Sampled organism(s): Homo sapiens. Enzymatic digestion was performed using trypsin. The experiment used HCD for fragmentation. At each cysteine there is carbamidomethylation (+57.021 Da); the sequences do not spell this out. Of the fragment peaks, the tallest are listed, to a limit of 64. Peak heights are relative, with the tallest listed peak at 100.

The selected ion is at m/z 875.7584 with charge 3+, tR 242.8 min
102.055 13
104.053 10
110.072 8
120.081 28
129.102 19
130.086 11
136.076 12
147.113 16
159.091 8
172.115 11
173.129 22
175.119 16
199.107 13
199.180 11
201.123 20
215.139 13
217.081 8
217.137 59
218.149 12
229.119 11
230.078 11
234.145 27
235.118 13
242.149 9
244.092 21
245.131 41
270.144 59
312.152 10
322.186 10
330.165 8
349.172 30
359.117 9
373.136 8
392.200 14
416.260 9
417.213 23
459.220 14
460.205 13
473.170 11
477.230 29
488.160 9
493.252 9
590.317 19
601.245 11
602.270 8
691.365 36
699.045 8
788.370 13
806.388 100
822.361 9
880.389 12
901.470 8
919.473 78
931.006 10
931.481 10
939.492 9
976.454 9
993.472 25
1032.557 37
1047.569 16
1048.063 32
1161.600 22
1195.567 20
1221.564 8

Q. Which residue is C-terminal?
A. Lysine, written K.

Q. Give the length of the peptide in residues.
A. The peptide is 23 residues long.

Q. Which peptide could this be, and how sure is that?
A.
1. MLFTSEGNILDNEELIDTLQDSK, 99%

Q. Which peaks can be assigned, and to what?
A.
- y1, 147.11
- y2, 234.15
- y3, 349.17
- y4, 477.23
- y5, 590.32
- y6, 691.37
- y7, 806.39
- y8, 919.47
- y9, 1032.56
- y10, 1161.60
- b2, 245.13
- b3, 392.20
- b4, 493.25
- b8, 880.39
- b9, 993.47
- y1-H2O, 129.10
- y1-NH3, 130.09
- y4-H2O, 459.22
- y4-NH3, 460.21
- y8-H2O, 901.47
- b9-NH3, 976.45
- a2, 217.14
- internal LD-CO, 201.12
- internal TL, 215.14
- internal SE, 217.08
- internal LD, 229.12
- internal DN, 230.08
- internal LQ, 242.15
- internal NE, 244.09
- internal IDT, 330.17
- internal DNE, 359.12
- internal NEE, 373.14
- internal DNEE, 488.16
- immonium E, 102.06
- immonium M, 104.05
- immonium F, 120.08

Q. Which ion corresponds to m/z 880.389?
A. The peak at m/z 880.389 is assigned to b8, which represents the first 8 residues (MLFTSEGN), charge 1+.

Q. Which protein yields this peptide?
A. Dynein axonemal heavy chain 6 (DNAH6, Q9C0G6), residues 3242 to 3264.

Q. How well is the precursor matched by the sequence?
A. The calculated m/z equals 875.7582; accordingly, the error equals +0.2 ppm.

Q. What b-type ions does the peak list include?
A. b2, b3, b4, b8 and b9.